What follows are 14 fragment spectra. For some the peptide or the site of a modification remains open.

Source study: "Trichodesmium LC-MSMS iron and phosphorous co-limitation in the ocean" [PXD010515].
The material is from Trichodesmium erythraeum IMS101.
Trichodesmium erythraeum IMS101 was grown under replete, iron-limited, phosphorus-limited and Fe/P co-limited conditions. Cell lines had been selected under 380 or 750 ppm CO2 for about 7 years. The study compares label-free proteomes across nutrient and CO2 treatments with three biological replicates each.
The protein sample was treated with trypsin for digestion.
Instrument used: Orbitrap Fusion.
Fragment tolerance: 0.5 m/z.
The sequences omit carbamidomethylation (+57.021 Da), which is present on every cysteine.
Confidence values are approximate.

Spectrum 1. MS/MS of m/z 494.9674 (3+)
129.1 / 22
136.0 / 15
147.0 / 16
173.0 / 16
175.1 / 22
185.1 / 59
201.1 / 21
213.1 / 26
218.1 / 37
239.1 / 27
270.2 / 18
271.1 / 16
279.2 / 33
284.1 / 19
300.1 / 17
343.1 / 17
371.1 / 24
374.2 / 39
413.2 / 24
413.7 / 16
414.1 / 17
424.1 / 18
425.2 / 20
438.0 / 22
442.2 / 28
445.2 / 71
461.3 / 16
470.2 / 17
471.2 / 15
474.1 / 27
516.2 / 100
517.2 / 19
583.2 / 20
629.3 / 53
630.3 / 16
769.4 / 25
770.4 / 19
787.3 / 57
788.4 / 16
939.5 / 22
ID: LVAEIGIGTIAAGVAK (firm)
Theoretical neutral mass: 1481.8817 Da
Bonds covered: 11 of 15
Species: Trichodesmium erythraeum
Peak labels: 147.0: y1 | 185.1: a2 | 213.1: b2 | 218.1: y2 | 284.1: b3 | 300.1: y3-NH3 | 374.2: y4 | 413.2: b4 | 445.2: y5 | 470.2: y11-H2O++ | 516.2: y6 | 517.2: y6 iso1 | 583.2: b6 | 629.3: y7 | 630.3: y7 iso1 | 769.4: y9-H2O | 787.3: y9 | 788.4: y9 iso1 | 939.5: y11-H2O or a10

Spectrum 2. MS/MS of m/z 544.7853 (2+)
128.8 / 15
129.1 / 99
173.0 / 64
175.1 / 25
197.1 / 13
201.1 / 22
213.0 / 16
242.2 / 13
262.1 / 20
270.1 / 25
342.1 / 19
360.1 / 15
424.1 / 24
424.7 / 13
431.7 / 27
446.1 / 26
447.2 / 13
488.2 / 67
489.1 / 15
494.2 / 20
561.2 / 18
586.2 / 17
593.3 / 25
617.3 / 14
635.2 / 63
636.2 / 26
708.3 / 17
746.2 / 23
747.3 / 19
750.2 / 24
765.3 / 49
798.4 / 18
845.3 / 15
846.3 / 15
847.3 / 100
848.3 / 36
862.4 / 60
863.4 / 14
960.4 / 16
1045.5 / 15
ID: KLPDFPEDK (firm)
Theoretical neutral mass: 1087.5550 Da
Bonds covered: 6 of 8
Species: Trichodesmium erythraeum
Peak labels: 129.1: y1-H2O | 242.2: b2 | 262.1: y2 | 424.1: y7++ | 488.2: y4 | 489.1: y4 iso1 | 617.3: y5-H2O | 635.2: y5 | 636.2: y5 iso1 | 750.2: y6 | 847.3: y7 | 848.3: y7 iso1 | 960.4: y8

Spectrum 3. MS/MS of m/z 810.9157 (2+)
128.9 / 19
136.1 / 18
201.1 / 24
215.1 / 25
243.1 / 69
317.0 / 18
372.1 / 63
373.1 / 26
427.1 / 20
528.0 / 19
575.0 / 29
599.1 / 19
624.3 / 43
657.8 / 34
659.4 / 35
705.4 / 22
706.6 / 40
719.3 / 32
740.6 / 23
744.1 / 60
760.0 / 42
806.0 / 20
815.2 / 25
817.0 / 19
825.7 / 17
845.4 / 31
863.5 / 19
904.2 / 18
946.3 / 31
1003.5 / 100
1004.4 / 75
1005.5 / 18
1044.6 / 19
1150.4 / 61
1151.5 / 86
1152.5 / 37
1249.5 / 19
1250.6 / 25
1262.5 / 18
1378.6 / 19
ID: LEEVFGTTNLEVNR (firm)
Theoretical neutral mass: 1619.8155 Da
Bonds covered: 6 of 13
Species: Trichodesmium erythraeum
Peak labels: 215.1: a2 | 243.1: b2 | 372.1: b3 | 845.4: y7 | 946.3: y8 | 1003.5: y9 | 1004.4: y9 iso1 | 1150.4: y10 | 1249.5: y11 | 1378.6: y12

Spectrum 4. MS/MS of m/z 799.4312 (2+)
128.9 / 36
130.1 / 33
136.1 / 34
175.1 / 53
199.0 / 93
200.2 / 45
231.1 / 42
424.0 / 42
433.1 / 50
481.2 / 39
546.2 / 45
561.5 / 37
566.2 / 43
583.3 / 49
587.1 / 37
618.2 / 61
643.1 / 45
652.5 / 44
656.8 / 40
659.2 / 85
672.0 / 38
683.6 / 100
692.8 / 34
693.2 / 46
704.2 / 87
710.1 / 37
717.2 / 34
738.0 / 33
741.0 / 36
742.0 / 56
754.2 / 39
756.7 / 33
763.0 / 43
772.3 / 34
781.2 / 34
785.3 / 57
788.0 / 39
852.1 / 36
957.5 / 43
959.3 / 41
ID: LIGGAGNGADILLGGDGK (good)
Theoretical neutral mass: 1596.8471 Da
Bonds covered: 5 of 17
Species: Trichodesmium erythraeum
Peak labels: 199.0: a2 | 433.1: y5 | 546.2: y6 | 583.3: b7 | 659.2: y7 | 772.3: y8

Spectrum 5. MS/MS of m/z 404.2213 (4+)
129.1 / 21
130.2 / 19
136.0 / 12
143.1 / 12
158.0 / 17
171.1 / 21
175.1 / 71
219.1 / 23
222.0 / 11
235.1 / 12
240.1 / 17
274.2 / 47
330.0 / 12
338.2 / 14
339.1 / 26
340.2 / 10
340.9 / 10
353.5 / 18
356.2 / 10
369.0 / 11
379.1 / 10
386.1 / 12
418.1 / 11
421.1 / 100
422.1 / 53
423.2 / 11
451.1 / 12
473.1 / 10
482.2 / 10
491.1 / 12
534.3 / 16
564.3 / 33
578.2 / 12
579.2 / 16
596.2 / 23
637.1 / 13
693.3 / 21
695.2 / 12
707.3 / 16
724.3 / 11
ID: EKQSLHEEVIFVR (firm)
Theoretical neutral mass: 1612.8573 Da
Bonds covered: 7 of 12
Species: Trichodesmium erythraeum
Peak labels: 158.0: y1-NH3 | 175.1: y1 | 240.1: b2-H2O | 274.2: y2 | 386.1: b3 | 421.1: y3 | 473.1: b4 | 491.1: b8++ | 534.3: y4

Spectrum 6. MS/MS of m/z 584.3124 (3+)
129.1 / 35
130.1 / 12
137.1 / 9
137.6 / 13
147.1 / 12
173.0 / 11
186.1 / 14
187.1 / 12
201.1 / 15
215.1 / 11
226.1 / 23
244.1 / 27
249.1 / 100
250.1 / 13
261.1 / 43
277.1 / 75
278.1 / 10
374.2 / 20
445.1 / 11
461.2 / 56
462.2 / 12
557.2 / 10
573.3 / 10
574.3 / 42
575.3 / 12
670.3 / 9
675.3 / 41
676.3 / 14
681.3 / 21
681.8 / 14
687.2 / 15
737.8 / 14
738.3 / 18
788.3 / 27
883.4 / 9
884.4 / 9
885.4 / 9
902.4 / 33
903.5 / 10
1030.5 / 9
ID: FELSEDKNLTISLNK (firm)
Theoretical neutral mass: 1749.9149 Da
Bonds covered: 12 of 14
Peak labels: 129.1: y1-H2O | 147.1: y1 | 244.1: y2-NH3 | 249.1: a2 | 261.1: y2 | 277.1: b2 | 374.2: y3 | 461.2: y4 | 462.2: y4 iso1 | 557.2: y5-NH3 | 573.3: y10++ | 574.3: y5 | 575.3: y5 iso1 | 675.3: y6 | 676.3: y6 iso1 | 681.3: y12++ | 738.3: y13++ | 788.3: y7 | 902.4: y8 | 903.5: y8 iso1 | 1030.5: y9

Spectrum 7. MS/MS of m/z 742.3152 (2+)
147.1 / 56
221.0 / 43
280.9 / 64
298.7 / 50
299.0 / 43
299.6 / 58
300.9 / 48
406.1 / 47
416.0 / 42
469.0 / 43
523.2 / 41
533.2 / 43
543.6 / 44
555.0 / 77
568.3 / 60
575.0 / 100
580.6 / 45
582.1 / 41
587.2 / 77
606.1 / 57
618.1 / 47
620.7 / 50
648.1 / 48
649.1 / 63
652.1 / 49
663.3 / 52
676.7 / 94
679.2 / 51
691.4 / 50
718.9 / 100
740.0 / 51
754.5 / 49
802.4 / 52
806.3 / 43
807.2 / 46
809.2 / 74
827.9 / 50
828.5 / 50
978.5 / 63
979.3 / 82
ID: STTTDGDGYYEFK (good)
Theoretical neutral mass: 1482.6151 Da
Bonds covered: 3 of 12
Species: Trichodesmium erythraeum
Peak labels: 147.1: y1 | 806.3: y6 | 978.5: y8

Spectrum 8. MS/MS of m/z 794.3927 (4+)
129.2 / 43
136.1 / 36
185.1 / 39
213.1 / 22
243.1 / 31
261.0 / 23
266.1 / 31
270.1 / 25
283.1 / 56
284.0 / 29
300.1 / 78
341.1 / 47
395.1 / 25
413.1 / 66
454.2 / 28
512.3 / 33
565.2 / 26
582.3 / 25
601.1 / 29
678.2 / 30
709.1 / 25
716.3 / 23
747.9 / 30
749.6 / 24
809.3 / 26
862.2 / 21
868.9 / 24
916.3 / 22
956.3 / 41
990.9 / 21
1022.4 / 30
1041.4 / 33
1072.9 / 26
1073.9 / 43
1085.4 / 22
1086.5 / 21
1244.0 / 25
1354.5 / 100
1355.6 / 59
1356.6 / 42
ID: NGQLVIGANYTDEM[Oxidation]GLKPGDEFNIQLGHK (firm)
Theoretical neutral mass: 3173.5452 Da
Bonds covered: 13 of 28
Species: Trichodesmium erythraeum
Peak labels: 136.1: imm. Y | 266.1: y2-H2O | 283.1: b3-NH3 | 284.0: y2 | 300.1: b3 | 341.1: y3 | 395.1: b4-H2O | 413.1: b4 | 454.2: y4 | 512.3: b5 | 565.2: y5-NH3 | 582.3: y5 | 678.2: y6-NH3 or y12++ | 809.3: y7 | 956.3: y8 | 1022.4: y18++ | 1072.9: y19++ | 1085.4: y9 | 1354.5: y12 | 1355.6: y12 iso1

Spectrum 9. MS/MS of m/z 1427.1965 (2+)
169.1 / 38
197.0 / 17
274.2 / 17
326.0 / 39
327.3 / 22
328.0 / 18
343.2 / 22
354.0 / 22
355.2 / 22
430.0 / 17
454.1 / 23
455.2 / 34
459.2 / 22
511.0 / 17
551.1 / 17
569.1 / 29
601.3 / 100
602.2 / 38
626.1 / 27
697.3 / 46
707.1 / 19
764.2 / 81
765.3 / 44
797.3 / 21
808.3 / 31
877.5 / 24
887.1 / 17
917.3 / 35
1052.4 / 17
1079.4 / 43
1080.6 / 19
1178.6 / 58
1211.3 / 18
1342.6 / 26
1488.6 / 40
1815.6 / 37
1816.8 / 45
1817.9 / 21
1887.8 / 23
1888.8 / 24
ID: LEPVEQDGVAPDDFYVTTIYPTEVR (good)
Theoretical neutral mass: 2852.3756 Da
Bonds covered: 8 of 24
Species: Trichodesmium erythraeum
Peak labels: 274.2: y2 | 551.1: b5-NH3 | 601.3: y5 | 602.2: y5 iso1 | 764.2: y6 | 765.3: y6 iso1 | 877.5: y7 | 1079.4: y9 | 1178.6: y10 | 1488.6: y12 | 1815.6: y15 | 1816.8: y15 iso1

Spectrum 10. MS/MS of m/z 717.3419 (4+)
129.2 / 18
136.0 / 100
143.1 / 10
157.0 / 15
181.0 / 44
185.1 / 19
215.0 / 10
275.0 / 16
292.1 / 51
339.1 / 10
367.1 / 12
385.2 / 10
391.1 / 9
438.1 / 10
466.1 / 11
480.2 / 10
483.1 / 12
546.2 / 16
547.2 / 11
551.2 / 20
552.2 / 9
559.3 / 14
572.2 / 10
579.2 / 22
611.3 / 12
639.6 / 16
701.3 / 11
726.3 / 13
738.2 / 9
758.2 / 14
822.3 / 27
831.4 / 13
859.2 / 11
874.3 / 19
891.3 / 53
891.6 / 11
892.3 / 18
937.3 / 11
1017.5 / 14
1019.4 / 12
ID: YQIVGDGHIAATYSGENAKPFTHQDF (tentative)
Peak labels: 136.0: imm. Y | 275.0: b2-NH3 | 292.1: b2 | 391.1: y3-H2O | 546.2: y4 | 859.2: y24+++ | 874.3: y7-NH3 | 891.3: y7 | 1019.4: y8

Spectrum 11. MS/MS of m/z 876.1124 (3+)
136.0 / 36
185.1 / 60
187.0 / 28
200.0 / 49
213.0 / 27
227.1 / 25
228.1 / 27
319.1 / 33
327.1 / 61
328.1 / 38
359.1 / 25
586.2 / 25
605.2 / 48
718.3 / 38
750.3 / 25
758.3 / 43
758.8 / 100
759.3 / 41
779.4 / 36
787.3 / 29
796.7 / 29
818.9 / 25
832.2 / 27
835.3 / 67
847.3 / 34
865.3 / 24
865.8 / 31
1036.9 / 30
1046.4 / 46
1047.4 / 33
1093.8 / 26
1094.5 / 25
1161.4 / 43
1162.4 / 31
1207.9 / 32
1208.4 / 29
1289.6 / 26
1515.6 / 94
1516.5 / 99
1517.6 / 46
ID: IVNLDQDVTLPEKDAQELTAEER (firm)
Theoretical neutral mass: 2625.3134 Da
Bonds covered: 13 of 22
Species: Trichodesmium erythraeum
Peak labels: 185.1: a2 | 213.0: b2 | 327.1: b3 | 605.2: y5 | 718.3: y6 | 758.8: y13++ | 847.3: y7 | 865.8: y15++ | 1036.9: y18++ | 1046.4: y9 | 1047.4: y9 iso1 | 1093.8: y19++ | 1161.4: y10 | 1162.4: y10 iso1 | 1207.9: y21++ | 1208.4: b11 | 1289.6: y11 | 1515.6: y13 | 1516.5: y13 iso1

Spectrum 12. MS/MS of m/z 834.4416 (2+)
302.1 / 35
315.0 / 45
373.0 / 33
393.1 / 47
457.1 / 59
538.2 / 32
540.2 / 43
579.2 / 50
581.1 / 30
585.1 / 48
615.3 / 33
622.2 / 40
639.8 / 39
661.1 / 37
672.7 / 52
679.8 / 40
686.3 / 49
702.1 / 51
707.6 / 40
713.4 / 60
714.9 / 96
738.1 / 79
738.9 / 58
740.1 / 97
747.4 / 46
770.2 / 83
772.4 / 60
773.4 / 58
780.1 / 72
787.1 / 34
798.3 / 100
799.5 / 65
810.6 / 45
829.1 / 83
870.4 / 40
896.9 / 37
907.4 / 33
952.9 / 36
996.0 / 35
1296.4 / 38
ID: VNTFAEAHPEAQIIK (tentative)
Peak labels: 315.0: b3 | 373.0: y3 | 798.3: y7 | 799.5: y7 iso1 | 870.4: b8

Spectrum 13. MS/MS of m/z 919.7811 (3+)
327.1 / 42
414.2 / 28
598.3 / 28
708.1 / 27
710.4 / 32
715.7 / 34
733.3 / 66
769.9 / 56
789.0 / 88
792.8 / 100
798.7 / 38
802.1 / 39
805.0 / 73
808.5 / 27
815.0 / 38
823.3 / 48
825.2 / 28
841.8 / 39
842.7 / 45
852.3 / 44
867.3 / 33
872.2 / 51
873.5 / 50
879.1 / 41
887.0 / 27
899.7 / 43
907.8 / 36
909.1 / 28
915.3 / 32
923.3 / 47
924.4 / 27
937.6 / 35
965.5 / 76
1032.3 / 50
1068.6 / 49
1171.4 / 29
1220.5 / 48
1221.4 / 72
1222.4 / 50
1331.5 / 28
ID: FGVPDNSLVFSYTGNVHAANTYEVR (tentative)
Peak labels: 710.4: y19+++ | 841.8: y15++ | 852.3: y7 | 909.1: b17-H2O++ | 915.3: y16++ | 923.3: y8 | 924.4: y8 iso1

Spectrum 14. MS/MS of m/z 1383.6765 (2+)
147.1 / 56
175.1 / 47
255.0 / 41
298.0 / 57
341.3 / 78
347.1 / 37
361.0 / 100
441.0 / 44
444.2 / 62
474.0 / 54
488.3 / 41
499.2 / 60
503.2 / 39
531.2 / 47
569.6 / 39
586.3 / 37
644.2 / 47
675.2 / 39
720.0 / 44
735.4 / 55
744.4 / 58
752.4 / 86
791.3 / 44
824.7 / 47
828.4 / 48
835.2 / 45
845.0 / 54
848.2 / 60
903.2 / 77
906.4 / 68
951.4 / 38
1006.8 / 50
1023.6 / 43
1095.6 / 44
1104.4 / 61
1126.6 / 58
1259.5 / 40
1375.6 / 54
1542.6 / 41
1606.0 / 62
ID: NDMLILASSGTGAM[Oxidation]EAGIINFLSPGDR (good)
Theoretical neutral mass: 2765.3364 Da
Bonds covered: 8 of 26
Species: Trichodesmium erythraeum
Peak labels: 175.1: y1 | 347.1: y3 | 361.0: b3 | 444.2: y4 | 531.2: y5 | 644.2: y6 | 791.3: y7 | 1259.5: y12 | 1375.6: precursor-NH3++